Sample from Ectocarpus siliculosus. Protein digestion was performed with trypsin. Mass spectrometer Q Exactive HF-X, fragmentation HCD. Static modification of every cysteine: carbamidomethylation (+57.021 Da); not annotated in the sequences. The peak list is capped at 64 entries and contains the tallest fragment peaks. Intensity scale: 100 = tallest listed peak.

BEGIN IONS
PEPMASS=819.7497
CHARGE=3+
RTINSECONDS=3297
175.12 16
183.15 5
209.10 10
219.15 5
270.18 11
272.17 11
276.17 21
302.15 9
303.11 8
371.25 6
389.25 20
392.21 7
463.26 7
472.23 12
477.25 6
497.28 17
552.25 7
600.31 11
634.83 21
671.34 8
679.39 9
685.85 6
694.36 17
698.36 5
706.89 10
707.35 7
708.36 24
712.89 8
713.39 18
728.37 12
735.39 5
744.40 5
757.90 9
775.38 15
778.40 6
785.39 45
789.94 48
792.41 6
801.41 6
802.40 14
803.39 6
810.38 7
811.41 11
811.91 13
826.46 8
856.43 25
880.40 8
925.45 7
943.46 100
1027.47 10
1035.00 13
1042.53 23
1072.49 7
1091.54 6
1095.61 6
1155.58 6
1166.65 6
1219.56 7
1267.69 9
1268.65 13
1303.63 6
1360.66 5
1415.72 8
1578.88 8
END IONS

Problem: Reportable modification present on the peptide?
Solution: The answer is no.

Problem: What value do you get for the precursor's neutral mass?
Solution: It comes to 2456.227 Da, via (m/z − 1.00728) × 3.

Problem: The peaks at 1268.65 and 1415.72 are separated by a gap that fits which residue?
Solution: Taking the difference yields 147.07, in agreement with phenylalanine (F), residue mass 147.07.

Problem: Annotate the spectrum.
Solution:
y4	392.21
y5	463.26
y6	600.31
y7	671.34
y8	728.37
y9	785.39
y10	856.43
y11	943.46
y11++	472.23
y12	1042.53
y14	1303.63
y15	1360.66
y21++	1035.00
y22++	1091.54
b2	276.17
b3	389.25
b11	1268.65
b11++	634.83
b12	1415.72
b12++	708.36
b13++	757.90
b14++	801.41
y11-H2O	925.45
b3-H2O	371.25
b14-H2O++	792.41
internal-AH	209.10
internal-MGN	303.11
internal-LPEH	477.25

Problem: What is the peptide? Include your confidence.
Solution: FKLPEHLTMGNFVSAGGAHASGTK (prob. 0.99)

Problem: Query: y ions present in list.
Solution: y4, y5, y6, y7, y8, y9, y10, y11, y12, y14, y15, y21 and y22.

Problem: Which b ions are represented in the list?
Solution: b2, b3, b11, b12, b13 and b14.

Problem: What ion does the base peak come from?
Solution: At m/z 943.46: y11, corresponding to the last 11 residues (SAGGAHASGTK), charge 1+.

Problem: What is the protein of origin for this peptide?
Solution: Glycolate Oxidase (GOX, D8LDI6), residues 197 to 220.